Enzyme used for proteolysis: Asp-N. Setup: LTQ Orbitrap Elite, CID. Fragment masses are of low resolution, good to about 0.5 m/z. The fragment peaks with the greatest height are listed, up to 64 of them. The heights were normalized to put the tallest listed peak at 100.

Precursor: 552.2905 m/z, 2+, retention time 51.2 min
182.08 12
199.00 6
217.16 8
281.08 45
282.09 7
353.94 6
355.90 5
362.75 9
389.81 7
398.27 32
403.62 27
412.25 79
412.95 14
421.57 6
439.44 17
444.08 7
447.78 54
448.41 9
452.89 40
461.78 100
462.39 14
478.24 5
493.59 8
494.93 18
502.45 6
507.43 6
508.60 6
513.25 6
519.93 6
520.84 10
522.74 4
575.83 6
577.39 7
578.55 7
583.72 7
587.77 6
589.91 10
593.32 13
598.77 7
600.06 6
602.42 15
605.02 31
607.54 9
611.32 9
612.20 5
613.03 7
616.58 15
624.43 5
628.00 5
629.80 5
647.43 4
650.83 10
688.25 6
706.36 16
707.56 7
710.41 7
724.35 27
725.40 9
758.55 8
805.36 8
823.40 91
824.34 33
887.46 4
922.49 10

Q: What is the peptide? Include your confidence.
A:
1) DTEKHIVVY, almost certain, 99%

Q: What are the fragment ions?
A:
461.78 b8^2
823.40 b7
412.25 b7^2
281.08 y2
824.34 b7+i
724.35 b6
494.93 y8^2
706.36 b6-H2O
593.32 b5-H2O
182.08 y1
922.49 b8
362.75 b6^2
725.40 b6+i
611.32 b5
758.55 y6
805.36 b7-H2O
217.16 b2
707.56 b6-H2O+i
199.00 b2-H2O
887.46 y7

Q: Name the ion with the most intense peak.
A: Ion: b8^2. m/z: 461.78. Corresponds to the first 8 residues (DTEKHIVV), charge 2+.

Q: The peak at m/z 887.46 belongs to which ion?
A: m/z 887.46, ion y7, the last 7 residues (EKHIVVY), charge 1+.

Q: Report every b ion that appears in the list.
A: b2, b5, b6, b7 and b8.

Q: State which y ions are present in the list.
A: y1, y2, y6, y7 and y8.